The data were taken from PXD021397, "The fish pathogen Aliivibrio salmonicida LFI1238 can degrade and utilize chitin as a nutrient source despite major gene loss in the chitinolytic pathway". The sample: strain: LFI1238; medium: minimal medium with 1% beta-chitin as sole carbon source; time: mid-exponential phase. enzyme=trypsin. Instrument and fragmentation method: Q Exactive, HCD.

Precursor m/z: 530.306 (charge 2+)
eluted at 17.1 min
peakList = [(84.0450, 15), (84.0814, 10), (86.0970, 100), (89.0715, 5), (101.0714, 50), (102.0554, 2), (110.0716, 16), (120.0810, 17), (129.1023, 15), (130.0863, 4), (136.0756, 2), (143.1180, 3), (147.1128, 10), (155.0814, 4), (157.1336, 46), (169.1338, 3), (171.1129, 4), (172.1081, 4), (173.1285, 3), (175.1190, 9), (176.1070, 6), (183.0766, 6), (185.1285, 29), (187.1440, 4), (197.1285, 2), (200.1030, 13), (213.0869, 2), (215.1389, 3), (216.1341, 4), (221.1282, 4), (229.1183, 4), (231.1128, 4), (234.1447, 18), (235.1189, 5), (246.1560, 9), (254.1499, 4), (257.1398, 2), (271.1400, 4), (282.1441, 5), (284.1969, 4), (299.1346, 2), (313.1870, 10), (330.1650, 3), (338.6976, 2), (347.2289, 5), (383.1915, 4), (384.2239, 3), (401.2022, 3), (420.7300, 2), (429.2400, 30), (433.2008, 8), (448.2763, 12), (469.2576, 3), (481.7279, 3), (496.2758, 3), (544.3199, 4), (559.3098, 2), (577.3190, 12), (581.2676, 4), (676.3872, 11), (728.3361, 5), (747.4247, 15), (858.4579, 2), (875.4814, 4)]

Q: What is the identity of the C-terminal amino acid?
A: Lysine, K.

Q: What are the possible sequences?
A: LAQAVETISK (confident)

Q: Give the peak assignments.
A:
86.10	imm L/I
101.07	imm Q
157.13	a2
429.24	y8-H2O^2
185.13	b2
234.14	y2
84.05	imm E-H2O
747.42	y7
129.10	y1-H2O
200.10	int AQ
448.28	y4
577.32	y5
676.39	y6
147.11	y1
313.19	b3
84.08	imm K-NH3
347.23	y3
172.11	int AQ-CO
187.14	int TI-CO
171.11	int AV
271.14	int AQA
130.09	y1-NH3
875.48	y8
216.13	y2-H2O
229.12	int VE
401.20	int AVET
215.14	int TI
143.12	int AV-CO
384.22	b4
330.17	int VET
338.70	y6^2
197.13	int TI-H2O
858.46	y8-NH3
559.31	y5-H2O
102.06	imm E